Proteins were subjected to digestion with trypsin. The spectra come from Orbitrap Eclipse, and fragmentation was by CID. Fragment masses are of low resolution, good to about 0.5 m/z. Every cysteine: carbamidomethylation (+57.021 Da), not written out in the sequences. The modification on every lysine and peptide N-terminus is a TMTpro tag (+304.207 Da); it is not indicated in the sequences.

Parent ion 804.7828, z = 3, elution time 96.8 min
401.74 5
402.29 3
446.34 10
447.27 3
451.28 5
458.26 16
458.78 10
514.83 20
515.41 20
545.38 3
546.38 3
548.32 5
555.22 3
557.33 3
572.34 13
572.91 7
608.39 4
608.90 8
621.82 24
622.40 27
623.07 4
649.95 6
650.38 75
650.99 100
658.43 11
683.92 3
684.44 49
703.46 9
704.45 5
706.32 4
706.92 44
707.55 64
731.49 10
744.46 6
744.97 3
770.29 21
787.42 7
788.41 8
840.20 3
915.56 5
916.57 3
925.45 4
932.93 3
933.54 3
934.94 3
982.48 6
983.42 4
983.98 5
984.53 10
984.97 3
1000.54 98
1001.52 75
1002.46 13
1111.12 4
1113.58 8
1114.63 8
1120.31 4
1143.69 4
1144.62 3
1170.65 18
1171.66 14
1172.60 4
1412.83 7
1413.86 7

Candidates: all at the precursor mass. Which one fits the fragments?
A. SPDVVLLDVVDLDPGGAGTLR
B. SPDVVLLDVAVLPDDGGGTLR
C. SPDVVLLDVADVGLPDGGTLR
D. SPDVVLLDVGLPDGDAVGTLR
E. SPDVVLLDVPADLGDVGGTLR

D, sequence SPDVVLLDVGLPDGDAVGTLR.

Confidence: 0.99
Annotation:
ion	m/z
y4+	446.34
y5+	545.38
y7+	731.49
y8+	788.41
y10+	1000.54
y11+	1113.58
y11++	557.33
y12+	1170.65
b4+	703.46
b6+	915.56
b6++	458.26
b7++	514.83
b8+	1143.69
b8++	572.34
b9++	621.82
b10++	650.38
b11+	1412.83
b11++	706.92
b17++	984.53
y14-H2O++	683.92
y4+ iso1	447.27
b6+ iso1	916.57
y10+ iso1	1001.52
b8+ iso1	1144.62
y12+ iso1	1171.66
b11+ iso1	1413.86